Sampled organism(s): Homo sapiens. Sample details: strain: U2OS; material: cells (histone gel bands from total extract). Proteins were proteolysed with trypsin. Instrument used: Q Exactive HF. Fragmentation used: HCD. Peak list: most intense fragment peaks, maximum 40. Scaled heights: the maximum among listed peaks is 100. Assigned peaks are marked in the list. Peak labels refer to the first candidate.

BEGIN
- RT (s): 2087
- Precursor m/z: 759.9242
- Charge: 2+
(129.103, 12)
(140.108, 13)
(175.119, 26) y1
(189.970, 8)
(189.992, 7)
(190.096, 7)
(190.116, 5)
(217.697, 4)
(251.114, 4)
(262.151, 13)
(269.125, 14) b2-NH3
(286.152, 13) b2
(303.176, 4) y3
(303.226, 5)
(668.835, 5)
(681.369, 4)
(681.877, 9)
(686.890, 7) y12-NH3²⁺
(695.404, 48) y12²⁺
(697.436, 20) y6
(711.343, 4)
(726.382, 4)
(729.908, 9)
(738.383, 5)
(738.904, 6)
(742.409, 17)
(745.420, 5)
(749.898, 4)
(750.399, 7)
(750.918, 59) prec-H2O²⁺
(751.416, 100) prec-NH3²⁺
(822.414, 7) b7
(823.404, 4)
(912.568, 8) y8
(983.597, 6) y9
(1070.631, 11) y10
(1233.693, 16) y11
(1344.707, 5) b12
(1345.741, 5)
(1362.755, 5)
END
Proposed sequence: ERYSASKPLK[Propionyl]GAR
Est. probability: 90%
Mods: propionylation on K10 | Elemental formula: C66H111N21O20 | Intensity explained: 67% | Bonds covered: 8 of 12 | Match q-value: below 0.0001 | From protein: Adenosylhomocysteinase (AHCY, P23526) | Residues whose order the peaks leave open: S6-K7, P8-K10, G11-A12